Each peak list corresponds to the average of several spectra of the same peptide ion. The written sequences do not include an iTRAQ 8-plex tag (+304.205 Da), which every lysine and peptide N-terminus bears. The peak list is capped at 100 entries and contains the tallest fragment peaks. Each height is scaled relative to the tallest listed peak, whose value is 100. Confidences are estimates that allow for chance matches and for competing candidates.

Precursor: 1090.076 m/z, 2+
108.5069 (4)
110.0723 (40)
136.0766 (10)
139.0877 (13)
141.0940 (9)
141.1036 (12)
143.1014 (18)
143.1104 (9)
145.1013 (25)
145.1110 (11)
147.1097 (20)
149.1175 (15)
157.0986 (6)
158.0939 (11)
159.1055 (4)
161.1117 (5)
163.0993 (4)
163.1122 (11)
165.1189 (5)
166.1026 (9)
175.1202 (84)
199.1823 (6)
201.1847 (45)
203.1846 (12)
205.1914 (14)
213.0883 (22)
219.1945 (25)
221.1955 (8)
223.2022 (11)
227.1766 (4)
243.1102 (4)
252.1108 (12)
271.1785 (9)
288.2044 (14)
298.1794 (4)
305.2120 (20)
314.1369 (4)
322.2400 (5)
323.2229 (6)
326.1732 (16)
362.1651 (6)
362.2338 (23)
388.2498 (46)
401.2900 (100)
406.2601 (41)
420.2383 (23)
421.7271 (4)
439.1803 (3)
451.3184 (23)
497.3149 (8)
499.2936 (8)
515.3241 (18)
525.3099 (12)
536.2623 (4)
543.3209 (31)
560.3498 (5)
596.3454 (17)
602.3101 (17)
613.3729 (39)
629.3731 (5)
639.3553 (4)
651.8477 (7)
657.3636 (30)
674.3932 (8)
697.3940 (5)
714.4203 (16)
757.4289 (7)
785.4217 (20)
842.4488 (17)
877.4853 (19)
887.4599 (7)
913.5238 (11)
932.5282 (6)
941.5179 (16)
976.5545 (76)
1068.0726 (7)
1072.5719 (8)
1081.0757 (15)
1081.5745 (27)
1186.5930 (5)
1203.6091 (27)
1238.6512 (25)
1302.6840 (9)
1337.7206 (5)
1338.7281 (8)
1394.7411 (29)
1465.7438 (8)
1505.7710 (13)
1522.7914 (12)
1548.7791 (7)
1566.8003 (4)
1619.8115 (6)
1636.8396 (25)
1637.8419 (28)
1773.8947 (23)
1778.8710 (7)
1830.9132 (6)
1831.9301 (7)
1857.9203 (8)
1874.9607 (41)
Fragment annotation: 110.0723 [Imm-H] | 136.0766 [Imm-Y] | 157.0986 [internal GV] | 158.0939 [y1-NH3+] | 175.1202 [y1+] | 199.1823 [internal IL-CO] | 213.0883 [internal PD] | 227.1766 [internal IL] | 243.1102 [internal NQ] | 252.1108 [internal HN] | 271.1785 [y2-NH3+] | 288.2044 [y2+] | 305.2120 [whole tag] | 314.1369 [internal TPD] | 326.1732 [internal PDI] | 401.2900 [y3+] | 406.2601 [b1+] | 499.2936 [y4-NH3+] | 515.3241 [a2+] | 525.3099 [b2-H2O+] | 543.3209 [b2+] | 596.3454 [y5-NH3+] | 602.3101 [b8++] | 613.3729 [y5+] | 629.3731 [a3+] | 639.3553 [b3-H2O+] | 651.8477 [b9++] | 657.3636 [b3+] | 697.3940 [y6-NH3+] | 714.4203 [y6+] | 757.4289 [a4+] | 785.4217 [b4+] | 842.4488 [b5+] | 877.4853 [y7+] | 887.4599 [y15++] | 913.5238 [a6+] | 941.5179 [b6+] | 976.5545 [y8+] | 1081.0757 [parent-H2O++] | 1081.5745 [parent-NH3++] | 1186.5930 [b8-NH3+] | 1203.6091 [b8+] | 1238.6512 [y10+] | 1302.6840 [b9+] | 1337.7206 [y11+] | 1338.7281 [y11+ M+1] | 1394.7411 [y12+] | 1465.7438 [b10+] | 1505.7710 [y13-NH3+] | 1522.7914 [y13+] | 1548.7791 [b11-H2O+] | 1566.8003 [b11+] | 1619.8115 [y14-NH3+] | 1636.8396 [y14+] | 1637.8419 [y14+ M+1] | 1773.8947 [y15+] | 1778.8710 [b13+] | 1874.9607 [b14-NH3+]
Best hit: THNQGVFDVYTPDILR (confidence 0.99)
Theoretical neutral mass: 2178.1376 Da
Intensity explained: 69%
Cleavages seen: 13 of 15
Protein: Formate acetyltransferase 1 (pflB, P09373)
Protein's organism: Escherichia coli
Stretches of unproven order: F7-D8, P12-D13

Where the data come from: Origin (species): Escherichia coli. Precursor fragmentation: HCD.